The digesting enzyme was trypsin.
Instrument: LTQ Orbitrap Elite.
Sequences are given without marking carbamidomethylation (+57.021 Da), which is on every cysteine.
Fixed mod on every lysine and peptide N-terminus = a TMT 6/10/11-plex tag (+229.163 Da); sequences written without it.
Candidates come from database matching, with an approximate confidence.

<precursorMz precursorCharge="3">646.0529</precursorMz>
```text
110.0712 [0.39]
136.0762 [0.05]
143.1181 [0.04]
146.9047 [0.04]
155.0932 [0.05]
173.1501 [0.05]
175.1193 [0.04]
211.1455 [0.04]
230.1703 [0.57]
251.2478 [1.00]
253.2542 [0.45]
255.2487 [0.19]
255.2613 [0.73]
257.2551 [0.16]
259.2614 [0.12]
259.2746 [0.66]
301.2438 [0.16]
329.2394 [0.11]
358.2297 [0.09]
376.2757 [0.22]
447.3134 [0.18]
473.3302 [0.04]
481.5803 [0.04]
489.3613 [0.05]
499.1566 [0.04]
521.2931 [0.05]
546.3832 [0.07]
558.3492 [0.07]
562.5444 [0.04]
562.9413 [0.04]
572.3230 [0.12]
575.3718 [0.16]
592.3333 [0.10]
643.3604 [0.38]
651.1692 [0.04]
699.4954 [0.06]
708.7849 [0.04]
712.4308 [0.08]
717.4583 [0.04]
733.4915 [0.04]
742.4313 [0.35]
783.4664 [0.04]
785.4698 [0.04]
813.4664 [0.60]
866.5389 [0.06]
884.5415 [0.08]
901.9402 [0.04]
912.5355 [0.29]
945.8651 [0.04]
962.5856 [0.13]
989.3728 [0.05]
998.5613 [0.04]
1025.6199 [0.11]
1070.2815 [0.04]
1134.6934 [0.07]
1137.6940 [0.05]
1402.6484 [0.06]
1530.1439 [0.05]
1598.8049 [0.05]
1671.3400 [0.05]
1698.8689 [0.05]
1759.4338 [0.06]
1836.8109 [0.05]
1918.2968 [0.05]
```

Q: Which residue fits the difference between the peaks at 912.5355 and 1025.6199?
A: The two peaks differ by 113.0844; this matches leucine or isoleucine (L/I), residue mass 113.0841.

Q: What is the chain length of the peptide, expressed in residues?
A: The peptide is 14 residues long.

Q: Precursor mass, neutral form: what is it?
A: 1935.137 Da, obtained as 3 × (m/z − 1.00728).

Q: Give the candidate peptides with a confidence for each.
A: {"VNEAVAVLQAHQAK": 0.99}

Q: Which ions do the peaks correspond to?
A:
- 110.0712: Imm-H
- 230.1703: cleaved tag
- 301.2438: a1
- 329.2394: b1
- 376.2757: y1
- 447.3134: y2
- 558.3492: y3-NH3
- 572.3230: b3
- 575.3718: y3
- 643.3604: b4
- 712.4308: y4
- 742.4313: b5
- 783.4664: y5
- 785.4698: a6
- 813.4664: b6
- 884.5415: a7
- 912.5355: b7
- 1025.6199: b8

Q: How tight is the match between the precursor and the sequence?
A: The error is +3.2 ppm relative to the theoretical m/z of 646.0509.

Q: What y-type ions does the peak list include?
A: y1, y2, y3, y4 and y5.

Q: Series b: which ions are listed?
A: b1, b3, b4, b5, b6, b7 and b8.

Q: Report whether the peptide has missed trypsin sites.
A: The peptide contains none.